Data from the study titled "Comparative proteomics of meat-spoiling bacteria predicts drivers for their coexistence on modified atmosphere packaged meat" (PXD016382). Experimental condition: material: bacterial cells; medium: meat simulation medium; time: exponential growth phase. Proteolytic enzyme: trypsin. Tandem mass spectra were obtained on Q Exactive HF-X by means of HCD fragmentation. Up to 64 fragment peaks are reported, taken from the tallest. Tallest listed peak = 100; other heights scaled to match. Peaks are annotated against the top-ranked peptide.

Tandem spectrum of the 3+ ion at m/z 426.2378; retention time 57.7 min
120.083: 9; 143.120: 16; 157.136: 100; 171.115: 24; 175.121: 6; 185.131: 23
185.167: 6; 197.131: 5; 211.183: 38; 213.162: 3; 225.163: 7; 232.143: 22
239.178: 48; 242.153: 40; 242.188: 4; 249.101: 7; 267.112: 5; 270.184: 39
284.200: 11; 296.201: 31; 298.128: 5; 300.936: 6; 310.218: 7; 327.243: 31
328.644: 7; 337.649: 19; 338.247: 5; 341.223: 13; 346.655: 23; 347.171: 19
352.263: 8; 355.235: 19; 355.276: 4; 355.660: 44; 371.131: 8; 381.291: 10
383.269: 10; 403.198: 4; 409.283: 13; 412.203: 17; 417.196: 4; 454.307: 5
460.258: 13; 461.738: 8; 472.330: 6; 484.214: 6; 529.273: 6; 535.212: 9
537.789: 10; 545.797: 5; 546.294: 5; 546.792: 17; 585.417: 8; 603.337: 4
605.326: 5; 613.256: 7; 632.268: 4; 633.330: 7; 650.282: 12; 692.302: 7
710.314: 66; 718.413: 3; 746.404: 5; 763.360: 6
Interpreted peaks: 175.12 y1; 232.14 y2; 347.17 y3; 460.26 y4; 613.26 y5; 710.31 y6; 355.66 y6²⁺; 412.20 y7²⁺; 461.74 y8²⁺; 546.79 y10²⁺; 603.34 y11²⁺; 185.13 b2; 242.15 b3; 355.24 b4; 454.31 b5; 298.13 y5-H2O²⁺; 692.30 y6-H2O; 346.66 y6-H2O²⁺; 403.20 y7-H2O²⁺; 537.79 y10-H2O²⁺; 157.14 a2; 327.24 a4; 143.12 internal-IG-CO; 171.12 internal-IG; 185.17 internal-LV-CO; 213.16 internal-LV; 270.18 internal-GLV; 284.20 internal-IGL; 310.22 internal-VIP; 383.27 internal-IGLV
Best hit: AIGLVIPELDGR plus an aluminium ion in place of three protons (+23.958 Da), site not determined 90%